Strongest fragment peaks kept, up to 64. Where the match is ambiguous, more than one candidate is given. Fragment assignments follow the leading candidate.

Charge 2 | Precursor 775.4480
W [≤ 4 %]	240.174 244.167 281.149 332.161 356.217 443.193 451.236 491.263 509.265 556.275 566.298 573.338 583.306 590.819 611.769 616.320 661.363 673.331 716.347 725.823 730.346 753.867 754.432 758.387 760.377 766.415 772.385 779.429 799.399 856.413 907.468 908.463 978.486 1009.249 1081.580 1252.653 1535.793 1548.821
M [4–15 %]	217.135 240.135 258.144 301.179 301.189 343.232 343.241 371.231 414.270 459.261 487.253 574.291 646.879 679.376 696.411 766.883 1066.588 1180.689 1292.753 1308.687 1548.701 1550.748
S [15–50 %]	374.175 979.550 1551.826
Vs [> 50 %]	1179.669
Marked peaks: {"459.261": "y5", "1179.669": "y12", "1292.753": "y13", "646.879": "y13²⁺", "696.411": "y14²⁺", "258.144": "b3", "371.231": "b4", "679.376": "b7", "766.415": "b8", "240.135": "b3-H2O", "661.363": "b7-H2O", "343.232": "a4"}
Ranked matches: {"GTVIPPNSLVLGSPAK": "probable, 90%"}
Elemental formula: C70H120N18O21
Theoretical neutral mass: 1548.8875 Da
Share of listed intensity explained: 43%
Bonds covered: 6 of 15
Taxon: Akkermansia muciniphila
Measured neutral mass: 1548.881 Da
Order not shown by the fragments: G1-T2, P5-N7, L9-L11, G12-K16

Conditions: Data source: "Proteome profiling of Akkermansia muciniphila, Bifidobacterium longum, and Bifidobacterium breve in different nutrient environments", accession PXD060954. The biological material was derived from Akkermansia muciniphila ATCC BAA-835. Recorded for this sample: strain: ATCC BAA-835; treatment: monoculture; medium: BHI base medium; material: cell pellet; time: 24 h. Proteolysis was carried out with trypsin. The data come from timsTOF Pro.